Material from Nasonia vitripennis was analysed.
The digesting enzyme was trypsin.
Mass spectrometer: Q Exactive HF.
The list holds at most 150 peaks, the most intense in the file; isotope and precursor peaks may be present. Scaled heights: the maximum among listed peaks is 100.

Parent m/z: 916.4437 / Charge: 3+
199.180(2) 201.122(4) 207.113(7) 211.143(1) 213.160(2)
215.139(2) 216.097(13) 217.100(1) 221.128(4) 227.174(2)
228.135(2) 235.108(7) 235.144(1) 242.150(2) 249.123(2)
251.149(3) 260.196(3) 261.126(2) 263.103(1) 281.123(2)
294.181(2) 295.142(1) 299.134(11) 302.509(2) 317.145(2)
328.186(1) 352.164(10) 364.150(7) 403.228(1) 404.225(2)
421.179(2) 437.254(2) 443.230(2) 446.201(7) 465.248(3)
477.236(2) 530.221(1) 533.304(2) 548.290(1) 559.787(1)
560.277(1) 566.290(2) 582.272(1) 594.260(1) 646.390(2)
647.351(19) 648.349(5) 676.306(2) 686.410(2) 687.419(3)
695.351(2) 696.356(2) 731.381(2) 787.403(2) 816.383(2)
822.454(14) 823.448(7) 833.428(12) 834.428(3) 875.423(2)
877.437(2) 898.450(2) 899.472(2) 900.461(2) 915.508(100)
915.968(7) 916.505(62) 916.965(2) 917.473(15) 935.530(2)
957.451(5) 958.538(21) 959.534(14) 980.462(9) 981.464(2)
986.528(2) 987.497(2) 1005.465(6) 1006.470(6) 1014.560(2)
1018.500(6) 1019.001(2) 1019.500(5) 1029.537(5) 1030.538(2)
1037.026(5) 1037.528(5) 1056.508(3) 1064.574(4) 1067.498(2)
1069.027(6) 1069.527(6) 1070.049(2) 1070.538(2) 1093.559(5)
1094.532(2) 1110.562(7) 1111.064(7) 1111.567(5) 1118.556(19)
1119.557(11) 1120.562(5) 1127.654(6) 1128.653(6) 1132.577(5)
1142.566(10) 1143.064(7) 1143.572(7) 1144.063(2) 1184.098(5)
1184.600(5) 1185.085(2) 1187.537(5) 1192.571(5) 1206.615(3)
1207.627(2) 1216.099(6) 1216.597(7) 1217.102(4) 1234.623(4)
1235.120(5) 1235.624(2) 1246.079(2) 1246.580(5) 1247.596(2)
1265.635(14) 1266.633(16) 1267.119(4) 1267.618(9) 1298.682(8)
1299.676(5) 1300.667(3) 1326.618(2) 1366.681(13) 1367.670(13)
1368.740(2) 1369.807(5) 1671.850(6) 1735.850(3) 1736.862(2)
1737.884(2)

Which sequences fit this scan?
NTTFFTGDKPGM(ox)LDILM(ox)WPFVER (0.99)

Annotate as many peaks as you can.
b2	216.097
b2 isotope	217.100
b3-18	299.134
b3	317.145
y3	403.228
b4-18	446.201
b5-17	594.260
y5	647.351
y5 isotope	648.349
y6	833.428
y6 isotope	834.428
b16-18^2+	875.423
y7	980.462
y7 isotope	981.464
y17^2+	1018.500
y17^2+ isotope	1019.001
y17^2+ 2nd isotope	1019.500
y18-64^2+	1037.026
y18-64^2+ isotope	1037.528
y18^2+	1069.027
y18^2+ isotope	1069.527
y8	1093.559
y19-64^2+	1110.562
y19-64^2+ isotope	1111.064
y19-64^2+ 2nd isotope	1111.567
y19^2+	1142.566
y19^2+ isotope	1143.064
y19^2+ 2nd isotope	1143.572
y20-64^2+	1184.098
y20-64^2+ isotope	1184.600
y20^2+	1216.099
y20^2+ isotope	1216.597
y20^2+ 2nd isotope	1217.102
y21-64^2+	1234.623
y21-64^2+ isotope	1235.120
y21-64^2+ 2nd isotope	1235.624
y21^2+	1266.633
y14-64	1671.850
y14	1735.850
y14 isotope	1736.862

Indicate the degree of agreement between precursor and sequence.
Since the calculated m/z is 916.4451, the error works out to -1.5 ppm.